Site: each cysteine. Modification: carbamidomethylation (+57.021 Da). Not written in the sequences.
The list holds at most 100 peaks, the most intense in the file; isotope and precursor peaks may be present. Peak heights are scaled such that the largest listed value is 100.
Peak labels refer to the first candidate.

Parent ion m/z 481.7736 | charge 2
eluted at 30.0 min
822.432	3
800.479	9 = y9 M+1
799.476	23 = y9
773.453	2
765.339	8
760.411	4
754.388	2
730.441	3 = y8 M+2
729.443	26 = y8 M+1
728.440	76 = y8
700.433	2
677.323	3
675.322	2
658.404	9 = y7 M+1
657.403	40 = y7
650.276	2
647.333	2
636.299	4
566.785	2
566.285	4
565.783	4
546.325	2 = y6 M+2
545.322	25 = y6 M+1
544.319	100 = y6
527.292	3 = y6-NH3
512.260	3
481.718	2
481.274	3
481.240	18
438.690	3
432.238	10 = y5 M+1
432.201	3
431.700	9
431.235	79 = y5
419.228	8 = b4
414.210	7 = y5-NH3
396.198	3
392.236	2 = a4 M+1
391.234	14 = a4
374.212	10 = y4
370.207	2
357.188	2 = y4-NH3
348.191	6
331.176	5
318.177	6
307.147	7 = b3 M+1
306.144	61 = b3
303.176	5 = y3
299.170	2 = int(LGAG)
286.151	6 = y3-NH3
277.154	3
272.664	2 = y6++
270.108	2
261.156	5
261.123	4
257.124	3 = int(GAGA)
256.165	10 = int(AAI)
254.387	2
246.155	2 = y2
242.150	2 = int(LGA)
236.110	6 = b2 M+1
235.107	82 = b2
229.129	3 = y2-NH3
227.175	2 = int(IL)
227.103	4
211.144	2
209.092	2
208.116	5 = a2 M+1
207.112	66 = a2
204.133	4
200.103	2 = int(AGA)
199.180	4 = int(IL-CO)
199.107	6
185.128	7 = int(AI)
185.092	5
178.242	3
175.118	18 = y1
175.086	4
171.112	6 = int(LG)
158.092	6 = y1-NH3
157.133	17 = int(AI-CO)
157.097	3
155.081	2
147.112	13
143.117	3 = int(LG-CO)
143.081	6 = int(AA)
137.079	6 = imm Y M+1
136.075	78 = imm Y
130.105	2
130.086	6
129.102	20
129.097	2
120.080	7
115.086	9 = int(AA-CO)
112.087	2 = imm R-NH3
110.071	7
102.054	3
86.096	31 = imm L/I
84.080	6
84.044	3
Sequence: YAAILGAGAR 99%
Monoisotopic mass: 961.5345 Da; Mass error: -1.9 ppm; Explained intensity: 80%; Residues whose order the peaks leave open: none

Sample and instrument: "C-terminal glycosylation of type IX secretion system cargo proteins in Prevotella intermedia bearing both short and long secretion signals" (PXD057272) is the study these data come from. This one is from Prevotella intermedia ATCC 25611 = DSM 20706. Experimental condition: strain: ATCC 25611; medium: brain-heart infusion and tryptic soy broth with hemin, vitamin K and cysteine; time: 24 h growth. Peptides were generated by digestion with trypsin. Mass spectrometer used: Orbitrap Fusion Lumos.